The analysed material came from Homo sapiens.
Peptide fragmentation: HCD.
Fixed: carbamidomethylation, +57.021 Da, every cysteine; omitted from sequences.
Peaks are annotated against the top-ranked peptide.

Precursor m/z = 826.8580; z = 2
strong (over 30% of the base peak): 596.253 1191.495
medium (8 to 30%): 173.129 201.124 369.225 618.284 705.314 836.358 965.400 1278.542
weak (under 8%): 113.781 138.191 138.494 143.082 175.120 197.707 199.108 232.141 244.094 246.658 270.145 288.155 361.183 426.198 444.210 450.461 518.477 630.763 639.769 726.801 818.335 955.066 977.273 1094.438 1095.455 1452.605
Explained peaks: a2 at 173.13 | y1 at 175.12 | b2 at 201.12 | y2 at 232.14 | b3-H2O at 270.15 | b3 at 288.16 | y3 at 361.18 | b5-H2O at 444.21 | y11++ at 596.25 | y6 at 618.28 | y12-H2O++ at 630.76 | y12++ at 639.77 | y7 at 705.31 | y14++ at 726.80 | y8 at 836.36 | y9 at 965.40 | y10 at 1094.44 | y11 at 1191.50 | y14 at 1452.61
ID: SLSSSPEEMSGAEEGR - very strong
Elemental formula: C64H105N19O30S
Calculated mass: 1651.6995 Da
Intensity explained: 79%
Bond coverage: 12 of 15
From protein: DDB1- and CUL4-associated factor 8 (DCAF8, Q5TAQ9)
Species: Homo sapiens
Neutral mass: 1651.701 Da